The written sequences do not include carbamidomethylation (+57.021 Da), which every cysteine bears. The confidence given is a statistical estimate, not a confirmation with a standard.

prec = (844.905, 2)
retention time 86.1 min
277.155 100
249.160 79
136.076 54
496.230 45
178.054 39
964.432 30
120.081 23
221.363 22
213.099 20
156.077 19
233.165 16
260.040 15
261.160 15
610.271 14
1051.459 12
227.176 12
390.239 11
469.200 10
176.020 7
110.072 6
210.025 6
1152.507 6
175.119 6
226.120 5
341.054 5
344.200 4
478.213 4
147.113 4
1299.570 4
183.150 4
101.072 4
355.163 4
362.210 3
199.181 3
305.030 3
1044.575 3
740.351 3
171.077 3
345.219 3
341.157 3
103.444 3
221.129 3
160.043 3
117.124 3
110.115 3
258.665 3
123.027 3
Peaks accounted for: b_2 (277.16), a_2 (249.16), Imm-Y (136.08), y_4 (496.23), y_8 (964.43), Imm-F (120.08), y_2 (213.10), y_1 (156.08), LF-CO internal (233.17), LF internal (261.16), y_5 (610.27), y_9 (1051.46), LL internal (227.18), b_3 (390.24), Imm-H (110.07), y_10 (1152.51), PQ internal (226.12), y_11 (1299.57), Imm-Q (101.07), PQE internal (355.16), LFT internal (362.21), LL-CO internal (199.18)
Best candidate: YLLFTSPQENPWGH
Match confidence: almost certain
Other candidates: n/a
Modifications: none
Monoisotopic mass: 1687.7995 Da
Cleavages seen: 9 of 13
Source protein: Diamine oxidase [copper-containing] (AOC1, P19801)
Taxon: Homo sapiens
Measured neutral mass: 1687.795 Da

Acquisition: Derived from Homo sapiens. Sample conditions: material: colon tissue; method: LC-MS/MS, Q Exactive HF. Frag. method: HCD.